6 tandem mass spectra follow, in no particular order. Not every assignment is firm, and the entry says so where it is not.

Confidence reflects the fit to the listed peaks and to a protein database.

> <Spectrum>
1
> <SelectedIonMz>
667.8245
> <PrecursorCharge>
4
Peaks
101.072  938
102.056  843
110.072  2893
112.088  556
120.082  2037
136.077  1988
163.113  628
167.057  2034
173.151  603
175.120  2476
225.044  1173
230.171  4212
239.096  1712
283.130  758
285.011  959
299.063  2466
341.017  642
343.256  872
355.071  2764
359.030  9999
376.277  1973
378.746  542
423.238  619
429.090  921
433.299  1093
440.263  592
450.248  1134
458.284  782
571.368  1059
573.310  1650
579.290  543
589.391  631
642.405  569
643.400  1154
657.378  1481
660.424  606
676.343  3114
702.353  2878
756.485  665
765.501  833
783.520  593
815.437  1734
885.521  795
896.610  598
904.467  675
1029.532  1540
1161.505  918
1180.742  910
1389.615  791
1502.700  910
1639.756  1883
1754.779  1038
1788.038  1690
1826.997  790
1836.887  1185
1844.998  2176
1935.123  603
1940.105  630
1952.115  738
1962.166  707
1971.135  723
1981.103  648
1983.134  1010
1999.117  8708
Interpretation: (tmt)-LDDELVDHLVEVGYQPEFGAR plus a calcium ion in place of two protons (+37.947 Da), site not determined (0.90)
Precursor neutral mass: 2667.269 Da
Peak assignments:
101.072,immonium Q
102.056,immonium E
110.072,immonium H
112.088,immonium R-NH3
120.082,immonium F
136.077,immonium Y
175.120,y1
230.171,intact tag
343.256,b1
450.248,y4
458.284,b2
573.310,b3
579.290,y5
676.343,y6
702.353,b4
815.437,b5
1029.532,b7
1389.615,y12
1502.700,y13
1639.756,y14
1754.779,y15

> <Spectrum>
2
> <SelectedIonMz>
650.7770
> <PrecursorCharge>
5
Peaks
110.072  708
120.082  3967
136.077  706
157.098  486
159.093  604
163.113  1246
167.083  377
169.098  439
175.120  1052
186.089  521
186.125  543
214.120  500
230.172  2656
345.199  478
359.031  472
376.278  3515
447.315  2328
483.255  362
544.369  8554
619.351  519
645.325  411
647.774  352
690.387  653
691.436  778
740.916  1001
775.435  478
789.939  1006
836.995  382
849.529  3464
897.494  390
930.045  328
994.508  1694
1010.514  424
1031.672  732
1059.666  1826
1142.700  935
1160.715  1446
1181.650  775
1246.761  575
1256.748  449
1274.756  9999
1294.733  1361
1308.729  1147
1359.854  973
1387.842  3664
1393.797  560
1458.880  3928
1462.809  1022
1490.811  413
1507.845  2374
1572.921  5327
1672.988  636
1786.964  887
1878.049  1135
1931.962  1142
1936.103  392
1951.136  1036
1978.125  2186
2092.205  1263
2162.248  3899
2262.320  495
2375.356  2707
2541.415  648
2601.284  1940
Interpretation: no confident match
Precursor neutral mass: 3248.849 Da

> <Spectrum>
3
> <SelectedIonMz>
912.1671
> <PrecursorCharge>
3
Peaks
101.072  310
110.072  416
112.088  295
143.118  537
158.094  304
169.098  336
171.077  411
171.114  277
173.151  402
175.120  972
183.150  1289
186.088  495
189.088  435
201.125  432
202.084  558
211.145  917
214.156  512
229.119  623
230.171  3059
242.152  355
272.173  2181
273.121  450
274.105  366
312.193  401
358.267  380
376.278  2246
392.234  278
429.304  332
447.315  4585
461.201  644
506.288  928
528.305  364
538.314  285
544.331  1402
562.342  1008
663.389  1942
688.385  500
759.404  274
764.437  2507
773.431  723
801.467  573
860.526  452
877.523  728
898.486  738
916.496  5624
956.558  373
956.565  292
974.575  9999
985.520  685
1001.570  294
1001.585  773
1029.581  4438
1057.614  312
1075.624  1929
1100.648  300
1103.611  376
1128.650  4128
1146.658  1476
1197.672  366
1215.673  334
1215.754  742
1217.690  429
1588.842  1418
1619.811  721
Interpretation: K(tmt)ADGSLDLVSTSNAATPLTTDAK(tmt) (0.98)
Precursor mass error: -0.3 ppm | Share of listed intensity explained: 83% | Bond coverage: 18 of 22 | Precursor neutral mass: 2733.479 Da
Peak assignments:
158.094,int. NA-CO
171.077,int. ST-H2O
183.150,int. PL-CO
186.088,int. NA
189.088,int. ST
201.125,int. SL
202.084,int. SN
211.145,int. PL
229.119,int. LD
230.171,intact tag
273.121,int. SNA
312.193,int. TPL
358.267,y1-H2O
376.278,y1
392.234,b6-H2O++
429.304,b2
447.315,y2
506.288,b8-H2O++
538.314,y8++
544.331,b3
562.342,y3
663.389,y4
688.385,b5
759.404,b13++
764.437,y5
801.467,b6
877.523,y6
898.486,b7-H2O
916.496,b7
956.565,y7-H2O
974.575,y7
1001.585,a8
1029.581,b8
1057.614,y8-H2O
1075.624,y8
1100.648,a9
1128.650,b9
1146.658,y9
1197.672,b10-H2O
1215.673,b10
1217.690,y10
1588.842,b14

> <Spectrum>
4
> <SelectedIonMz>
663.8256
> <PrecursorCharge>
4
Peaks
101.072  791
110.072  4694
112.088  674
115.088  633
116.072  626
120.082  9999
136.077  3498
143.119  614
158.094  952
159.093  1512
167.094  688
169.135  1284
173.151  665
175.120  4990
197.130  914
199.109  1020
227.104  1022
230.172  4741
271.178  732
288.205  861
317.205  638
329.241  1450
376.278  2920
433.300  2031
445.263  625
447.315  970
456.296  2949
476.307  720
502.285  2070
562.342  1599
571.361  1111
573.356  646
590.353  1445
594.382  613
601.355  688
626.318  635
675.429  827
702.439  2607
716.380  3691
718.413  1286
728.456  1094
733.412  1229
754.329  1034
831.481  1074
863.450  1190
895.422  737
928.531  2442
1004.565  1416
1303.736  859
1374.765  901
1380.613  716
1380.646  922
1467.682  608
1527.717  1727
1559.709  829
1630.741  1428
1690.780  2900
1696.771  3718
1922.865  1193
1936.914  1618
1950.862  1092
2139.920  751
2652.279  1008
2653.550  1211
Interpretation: no peptide assigned
Precursor neutral mass: 2651.273 Da

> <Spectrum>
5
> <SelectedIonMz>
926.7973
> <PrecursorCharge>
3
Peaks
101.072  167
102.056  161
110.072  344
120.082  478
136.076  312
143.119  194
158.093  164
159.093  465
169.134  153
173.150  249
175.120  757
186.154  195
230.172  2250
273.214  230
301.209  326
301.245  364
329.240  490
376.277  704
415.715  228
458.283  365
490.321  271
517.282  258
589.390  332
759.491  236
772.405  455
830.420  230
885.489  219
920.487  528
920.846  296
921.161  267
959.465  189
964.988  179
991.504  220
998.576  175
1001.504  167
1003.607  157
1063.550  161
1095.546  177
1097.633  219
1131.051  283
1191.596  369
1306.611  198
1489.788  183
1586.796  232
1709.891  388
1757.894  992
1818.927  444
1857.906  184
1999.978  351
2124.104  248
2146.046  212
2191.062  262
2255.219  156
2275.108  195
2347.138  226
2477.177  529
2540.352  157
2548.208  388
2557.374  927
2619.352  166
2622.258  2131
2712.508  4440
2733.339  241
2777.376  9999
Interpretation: (tmt)-ASEAGGGAEAATLRDEAAAAFQAWAR as its M+1 isotope (0.99)
Share of listed intensity explained: 53% | Bond coverage: 13 of 25 | Precursor neutral mass: 2777.370 Da (M+1 peak)
Peak assignments:
101.072,immonium Q
102.056,immonium E
120.082,immonium F
158.093,y1-NH3
159.093,immonium W
175.120,y1
230.172,intact tag
273.214,a1
301.209,b1
517.282,b3
830.420,b8
920.487,y8
959.465,b9
964.988,b19++
991.504,y9
1001.504,y19-NH3++
1095.546,y22++
1131.051,y23++
1191.596,y11
1306.611,y12
1586.796,b15
1818.927,y17
1857.906,b18
1999.978,b20
2275.108,b22
2477.177,y25
2777.376,precursor

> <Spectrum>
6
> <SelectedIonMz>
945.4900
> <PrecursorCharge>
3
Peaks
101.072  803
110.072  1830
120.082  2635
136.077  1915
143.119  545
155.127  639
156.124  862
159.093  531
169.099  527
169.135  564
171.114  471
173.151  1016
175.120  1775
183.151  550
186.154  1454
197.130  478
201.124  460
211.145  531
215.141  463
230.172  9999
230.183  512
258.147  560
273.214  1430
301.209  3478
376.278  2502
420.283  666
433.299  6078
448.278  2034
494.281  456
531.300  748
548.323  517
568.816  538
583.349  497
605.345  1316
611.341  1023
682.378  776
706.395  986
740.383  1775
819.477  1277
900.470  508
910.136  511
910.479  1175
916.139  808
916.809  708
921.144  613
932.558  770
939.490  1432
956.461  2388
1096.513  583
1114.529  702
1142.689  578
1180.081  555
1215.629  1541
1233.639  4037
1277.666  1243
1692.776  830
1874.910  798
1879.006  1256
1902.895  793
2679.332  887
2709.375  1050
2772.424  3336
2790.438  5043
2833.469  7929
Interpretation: (tmt)-AFYETDASLAEINPLILTGDGK(tmt) + a calcium ion in place of two protons (+37.947 Da) (site open) (0.90)
Precursor neutral mass: 2833.448 Da
Peak assignments:
120.082,immonium F
136.077,immonium Y
183.151,int. PL-CO
197.130,int. LT-H2O
201.124,int. SL
211.145,int. PL
215.141,int. LT
230.172,intact tag
273.214,a1
301.209,b1
376.278,y1
420.283,a2
433.299,y2
448.278,b2
531.300,y3-NH3
548.323,y3
583.349,a3
605.345,y4
611.341,b3
706.395,y5
740.383,b4
819.477,y6
932.558,y7
939.490,precursor-H2O+++
956.461,b6
1096.513,b8-H2O
1114.529,b8
1142.689,y9
1692.776,b13
1874.910,a15
1879.006,y16
1902.895,b15

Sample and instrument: The biological source of the sample is Cupriavidus necator H16. The protein sample was treated with trypsin for digestion. The measurements were made on Q Exactive. Where isotope peaks gave a fragment's charge, it was converted to its singly charged m/z.